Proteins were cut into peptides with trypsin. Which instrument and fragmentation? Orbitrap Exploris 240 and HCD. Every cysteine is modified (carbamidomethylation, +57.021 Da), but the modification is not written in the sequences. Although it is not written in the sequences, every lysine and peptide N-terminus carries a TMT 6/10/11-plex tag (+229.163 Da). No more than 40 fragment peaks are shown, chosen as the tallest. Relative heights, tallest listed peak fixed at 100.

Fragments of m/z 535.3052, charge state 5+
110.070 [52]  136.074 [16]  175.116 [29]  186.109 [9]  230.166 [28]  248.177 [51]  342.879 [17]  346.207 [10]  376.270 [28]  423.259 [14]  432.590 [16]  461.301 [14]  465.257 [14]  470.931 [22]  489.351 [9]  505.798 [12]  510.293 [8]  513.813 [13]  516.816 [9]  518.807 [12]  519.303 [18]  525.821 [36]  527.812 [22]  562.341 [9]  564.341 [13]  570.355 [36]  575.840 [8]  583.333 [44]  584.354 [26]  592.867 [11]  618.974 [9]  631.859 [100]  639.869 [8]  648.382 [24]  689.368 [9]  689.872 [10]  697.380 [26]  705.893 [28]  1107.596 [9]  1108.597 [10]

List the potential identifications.
SRRPQVTLQDPDEKYLLR
Match confidence: very high, 99%
Alternative assignments: nothing close

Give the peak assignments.
136.07 immonium Y, 175.12 y1, 230.17 whole tag, 432.59 b9^3, 461.30 y5^2, 470.93 b10^3, 516.82 y6-H2O^2, 518.81 b7-H2O^2, 519.30 b7-NH3^2, 525.82 y6^2, 527.81 b7^2, 564.34 y4, 575.84 b8-NH3^2, 583.33 y7^2, 584.35 b8^2, 631.86 y8^2, 639.87 b9-NH3^2, 648.38 b9^2, 689.37 y9^2, 689.87 y9^2 13C, 697.38 b10-NH3^2, 705.89 b10^2

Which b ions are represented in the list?
b7, b8, b9 and b10.